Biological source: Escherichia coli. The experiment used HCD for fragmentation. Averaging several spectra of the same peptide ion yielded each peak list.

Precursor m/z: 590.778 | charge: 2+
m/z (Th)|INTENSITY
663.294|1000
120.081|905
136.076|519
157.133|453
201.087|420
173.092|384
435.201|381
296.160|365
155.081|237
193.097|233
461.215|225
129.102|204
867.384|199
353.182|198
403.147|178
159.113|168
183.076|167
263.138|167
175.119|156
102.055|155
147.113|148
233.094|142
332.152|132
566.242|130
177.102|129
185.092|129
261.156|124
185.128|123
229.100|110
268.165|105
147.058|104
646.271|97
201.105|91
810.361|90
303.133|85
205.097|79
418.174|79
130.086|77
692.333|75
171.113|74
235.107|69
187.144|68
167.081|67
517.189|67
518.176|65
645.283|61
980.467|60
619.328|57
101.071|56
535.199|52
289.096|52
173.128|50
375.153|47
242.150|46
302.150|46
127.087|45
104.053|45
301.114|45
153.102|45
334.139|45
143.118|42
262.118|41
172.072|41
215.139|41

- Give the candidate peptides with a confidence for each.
  1. EALGFPMC(+71.04)NK, almost certain

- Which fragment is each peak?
  147.113 y1, 261.156 y2, 435.201 y3, 566.242 y4, 663.294 y5, 332.152 y5++, 810.361 y6, 867.384 y7, 980.467 y8, 201.087 b2, 129.102 y1-H2O, 130.086 y1-NH3, 418.174 y3-NH3, 646.271 y5-NH3, 183.076 b2-H2O, 296.160 b3-H2O, 353.182 b4-H2O, 102.055 a1, 173.092 a2, 143.118 internal-LG-CO, 157.133 internal-AL-CO, 171.113 internal-LG, 177.102 internal-GF-CO, 185.128 internal-AL, 201.105 internal-PM-CO, 205.097 internal-GF, 229.100 internal-PM, 242.150 internal-ALG, 289.096 internal-C(+71.04)N, 302.150 internal-GFP, 403.147 internal-PMC(+71.04), 517.189 internal-PMC(+71.04)N, 104.053 immonium M, 120.081 immonium F

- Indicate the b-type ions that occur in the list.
  b2.

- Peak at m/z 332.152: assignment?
  m/z 332.152 is due to y5++, that is, the last 5 residues (PMCNK), charge 2+.

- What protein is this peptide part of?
  Glycine--tRNA ligase alpha subunit (glyQ, P00960), residues 292 to 301.